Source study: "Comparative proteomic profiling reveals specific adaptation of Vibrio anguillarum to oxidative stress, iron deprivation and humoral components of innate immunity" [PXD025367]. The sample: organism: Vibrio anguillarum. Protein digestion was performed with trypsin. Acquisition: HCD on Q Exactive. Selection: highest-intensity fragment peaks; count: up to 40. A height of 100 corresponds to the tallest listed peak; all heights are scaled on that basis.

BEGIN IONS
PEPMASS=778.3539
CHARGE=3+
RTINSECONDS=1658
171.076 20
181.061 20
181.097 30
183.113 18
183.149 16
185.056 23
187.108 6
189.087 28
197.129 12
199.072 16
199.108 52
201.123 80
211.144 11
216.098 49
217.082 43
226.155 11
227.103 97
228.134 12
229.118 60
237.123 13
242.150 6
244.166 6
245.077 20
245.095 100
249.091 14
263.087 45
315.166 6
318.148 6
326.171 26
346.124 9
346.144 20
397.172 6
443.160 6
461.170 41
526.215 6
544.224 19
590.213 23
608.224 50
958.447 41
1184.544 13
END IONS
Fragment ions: 201.123 a2; 229.118 b2; 245.077 y2-H2O; 263.087 y2; 315.166 int(VSQ); 326.171 int(PEV); 346.124 y3-H2O; 346.144 int(PM[Oxidation]T); 461.170 int(PM[Oxidation]TD); 544.224 y5-CH4SO; 590.213 y5-H2O; 608.224 y5; 958.447 b8; 1184.544 b10
Plausible peptides: {"VEDTDRLEPEVSQLNPM[Oxidation]TDE": "90%"}
Mods: oxidation on M17 | Monoisotopic mass: 2332.0377 Da | Mass error: +1.0 ppm | Share of listed intensity explained: 42% | Observed mass: 2332.040 Da | Order not shown by the fragments: V1-E2, D3-E8, P9-E10, V11-N15, P16-T18, D19-E20